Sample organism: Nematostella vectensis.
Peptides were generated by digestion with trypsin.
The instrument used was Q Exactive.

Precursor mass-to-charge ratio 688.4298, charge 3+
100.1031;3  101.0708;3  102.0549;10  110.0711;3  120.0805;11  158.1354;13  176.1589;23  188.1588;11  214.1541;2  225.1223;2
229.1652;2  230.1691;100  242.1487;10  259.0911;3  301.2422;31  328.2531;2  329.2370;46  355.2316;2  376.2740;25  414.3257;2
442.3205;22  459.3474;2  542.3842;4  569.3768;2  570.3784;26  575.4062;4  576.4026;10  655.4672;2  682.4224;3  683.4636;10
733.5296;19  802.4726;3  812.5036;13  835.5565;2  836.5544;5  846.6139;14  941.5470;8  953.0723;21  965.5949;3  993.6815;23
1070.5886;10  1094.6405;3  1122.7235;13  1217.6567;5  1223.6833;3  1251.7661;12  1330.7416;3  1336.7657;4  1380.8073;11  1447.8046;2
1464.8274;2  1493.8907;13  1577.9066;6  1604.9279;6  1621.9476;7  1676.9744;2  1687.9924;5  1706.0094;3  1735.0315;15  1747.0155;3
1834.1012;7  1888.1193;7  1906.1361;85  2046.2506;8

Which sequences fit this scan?
(+229.16)-VLQLEEEFIK(+229.16)K(+229.16) (99%)

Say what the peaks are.
101.0708 imm. Q, 102.0549 imm. E, 120.0805 imm. F, 214.1541 LQ-28 internal, 230.1691 whole tag, 242.1487 LQ internal, 259.0911 EE internal, 301.2422 a1, 329.2370 b1, 355.2316 LQL internal, 376.2740 y1, 414.3257 a2, 442.3205 b2, 542.3842 a3, 570.3784 b3, 655.4672 a4, 682.4224 prec-18(3+), 683.4636 b4, 733.5296 y2, 802.4726 y9-18(2+), 812.5036 b5, 846.6139 y3, 941.5470 b6, 993.6815 y4, 1070.5886 b7, 1122.7235 y5, 1217.6567 b8, 1251.7661 y6, 1330.7416 b9, 1380.8073 y7, 1493.8907 y8, 1604.9279 y9-17, 1621.9476 y9, 1687.9924 b10, 1735.0315 y10

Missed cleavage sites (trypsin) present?
The enzyme failed to cut after K10, giving a count of 1.

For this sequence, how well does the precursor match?
The calculated m/z equals 688.4288; accordingly, the error equals +1.4 ppm.

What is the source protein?
T-complex protein 1 subunit gamma (NEMVEDRAFT_v1g237354, A7SLL4), residues 264 to 274; the same sequence is also encoded elsewhere (other genes: 1).